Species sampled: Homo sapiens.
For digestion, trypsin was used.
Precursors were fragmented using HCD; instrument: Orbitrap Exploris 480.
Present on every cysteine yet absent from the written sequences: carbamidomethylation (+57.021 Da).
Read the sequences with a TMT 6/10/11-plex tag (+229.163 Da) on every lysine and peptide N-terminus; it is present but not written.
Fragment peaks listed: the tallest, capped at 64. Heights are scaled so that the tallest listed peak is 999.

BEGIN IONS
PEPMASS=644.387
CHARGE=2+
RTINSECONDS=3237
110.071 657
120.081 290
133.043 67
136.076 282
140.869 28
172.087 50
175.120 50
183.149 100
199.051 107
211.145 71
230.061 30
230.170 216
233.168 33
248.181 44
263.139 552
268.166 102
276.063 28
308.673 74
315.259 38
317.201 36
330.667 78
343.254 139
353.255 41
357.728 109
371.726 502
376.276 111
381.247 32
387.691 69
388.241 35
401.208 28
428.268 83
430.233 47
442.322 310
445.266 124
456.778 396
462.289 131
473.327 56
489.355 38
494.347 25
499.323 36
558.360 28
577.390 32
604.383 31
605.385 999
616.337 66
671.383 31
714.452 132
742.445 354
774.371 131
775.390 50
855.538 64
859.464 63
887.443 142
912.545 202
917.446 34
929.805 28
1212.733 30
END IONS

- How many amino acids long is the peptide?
  A total of 9 residues.

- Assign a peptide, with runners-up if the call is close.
  LVYHLGLPF
Confidence: 0.99

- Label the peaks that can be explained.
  {"110.07": "immonium H", "120.08": "immonium F", "136.08": "immonium Y", "183.15": "LP-CO internal", "211.15": "LP internal", "230.17": "cleaved tag", "263.14": "y2", "268.17": "GLP internal", "315.26": "a1", "343.25": "b1", "371.73": "b4²⁺", "381.25": "LGLP internal", "428.27": "b5²⁺", "442.32": "b2", "456.78": "b6²⁺", "577.39": "a3", "605.39": "b3", "714.45": "a4", "742.45": "b4", "912.55": "b6"}

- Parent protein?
  Selenoprotein P (SELENOP, P49908), residues 143 to 151.

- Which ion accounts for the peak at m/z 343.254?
  m/z 343.254 is labelled b1, which refers to the first residue (L), charge 1+.

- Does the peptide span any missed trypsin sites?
  Zero missed sites.